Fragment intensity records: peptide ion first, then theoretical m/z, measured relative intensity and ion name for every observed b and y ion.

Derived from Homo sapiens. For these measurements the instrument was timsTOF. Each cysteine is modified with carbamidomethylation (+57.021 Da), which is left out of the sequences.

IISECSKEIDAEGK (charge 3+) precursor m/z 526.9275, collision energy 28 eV
m/z 227.175 (81) (b2)
m/z 404.214 (43) (y4)
m/z 519.241 (35) (y5)
m/z 568.766 (62) (y10++)
m/z 632.325 (26) (y6)
m/z 676.804 (100) (y12++)
m/z 688.324 (24) (b12++)
m/z 733.346 (74) (y13++)
m/z 761.368 (47) (y7)
m/z 947.450 (39) (b8)

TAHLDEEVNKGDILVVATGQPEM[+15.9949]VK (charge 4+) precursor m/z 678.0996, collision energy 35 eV
m/z 310.151 (20) (b3)
m/z 310.160 (19) (y5++)
m/z 393.217 (13) (y3)
m/z 423.235 (10) (b4)
m/z 522.259 (13) (y4)
m/z 538.262 (22) (b5)
m/z 538.276 (16) (y10++)
m/z 597.791 (21) (b11++)
m/z 619.312 (100) (y5)
m/z 655.305 (38) (b12++)
m/z 667.305 (19) (b6)
m/z 711.847 (40) (b13++)
m/z 747.371 (11) (y6)
m/z 768.389 (36) (b14++)
m/z 796.347 (13) (b7)
m/z 804.392 (19) (y7)
m/z 817.923 (14) (b15++)
m/z 867.457 (16) (b16++)
m/z 895.416 (12) (b8)
m/z 902.976 (11) (b17++)
m/z 905.440 (27) (y8)
m/z 953.499 (21) (b18++)
m/z 976.477 (11) (y9)
m/z 1009.458 (26) (b9)
m/z 1046.039 (17) (b20++)
m/z 1075.545 (10) (y10)
m/z 1137.553 (7) (b10)
m/z 1174.614 (11) (y11)
m/z 1194.575 (8) (b11)

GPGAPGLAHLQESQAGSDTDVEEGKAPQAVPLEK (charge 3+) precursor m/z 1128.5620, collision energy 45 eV
m/z 437.214 (65) (b6)
m/z 486.292 (50) (y4)
m/z 569.335 (44) (y11++)
m/z 633.856 (67) (y12++)
m/z 758.394 (39) (b9)
m/z 881.509 (60) (y8)
m/z 1128.553 (100) (y22++)
m/z 1128.580 (60) (b12)
m/z 1216.570 (67) (b25++)
m/z 1449.697 (45) (b30++)

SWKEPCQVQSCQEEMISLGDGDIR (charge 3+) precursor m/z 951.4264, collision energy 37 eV
m/z 274.119 (27) (b2)
m/z 288.203 (63) (y2)
m/z 508.237 (55) (b8++)
m/z 531.256 (36) (b4)
m/z 575.278 (46) (y5)
m/z 615.782 (91) (b10++)
m/z 628.309 (43) (b5)
m/z 632.300 (79) (y6)
m/z 731.846 (82) (y13++)
m/z 745.384 (58) (y7)
m/z 759.827 (34) (b12++)
m/z 788.340 (44) (b6)
m/z 811.861 (48) (y14++)
m/z 824.348 (62) (b13++)
m/z 832.416 (67) (y8)
m/z 855.377 (60) (y15++)
m/z 888.869 (61) (b14++)
m/z 916.398 (39) (b7)
m/z 919.406 (53) (y16++)
m/z 945.500 (44) (y9)
m/z 954.390 (27) (b15++)
m/z 968.941 (37) (y17++)
m/z 1010.932 (44) (b16++)
m/z 1015.467 (23) (b8)
m/z 1054.448 (100) (b17++)
m/z 1076.541 (20) (y10)
m/z 1112.985 (37) (y19++)
m/z 1143.525 (34) (b9)
m/z 1161.512 (26) (y20++)
m/z 1205.583 (25) (y11)
m/z 1226.033 (67) (y21++)
m/z 1290.080 (55) (y22++)

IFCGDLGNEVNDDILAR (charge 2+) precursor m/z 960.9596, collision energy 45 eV
m/z 246.156 (20) (y2)
m/z 261.160 (7) (b2)
m/z 359.240 (39) (y3)
m/z 421.190 (100) (b3)
m/z 472.324 (38) (y4)
m/z 478.212 (20) (b4)
m/z 587.351 (25) (y5)
m/z 593.239 (67) (b5)
m/z 702.378 (36) (y6)
m/z 706.323 (34) (b6)
m/z 763.344 (19) (b7)
m/z 816.421 (53) (y7)
m/z 877.387 (27) (b8)
m/z 915.489 (25) (y8)
m/z 1006.430 (13) (b9)
m/z 1044.532 (24) (y9)
m/z 1105.498 (10) (b10)
m/z 1158.575 (45) (y10)
m/z 1215.596 (39) (y11)
m/z 1328.680 (30) (y12)
m/z 1334.568 (3) (b12)
m/z 1443.707 (17) (y13)
m/z 1500.729 (25) (y14)
m/z 1660.760 (8) (y15)

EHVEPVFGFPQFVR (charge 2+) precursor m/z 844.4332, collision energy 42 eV
m/z 267.109 (100) (b2)
m/z 366.177 (53) (b3)
m/z 421.256 (39) (y3)
m/z 495.220 (30) (b4)
m/z 549.314 (7) (y4)
m/z 592.273 (36) (b5)
m/z 646.367 (75) (y5)
m/z 691.341 (42) (b6)
m/z 793.436 (73) (y6)
m/z 838.409 (44) (b7)
m/z 850.457 (49) (y7)
m/z 997.525 (45) (y8)
m/z 1042.499 (45) (b9)
m/z 1139.552 (17) (b10)
m/z 1193.647 (29) (y10)
m/z 1322.689 (33) (y11)
m/z 1421.758 (28) (y12)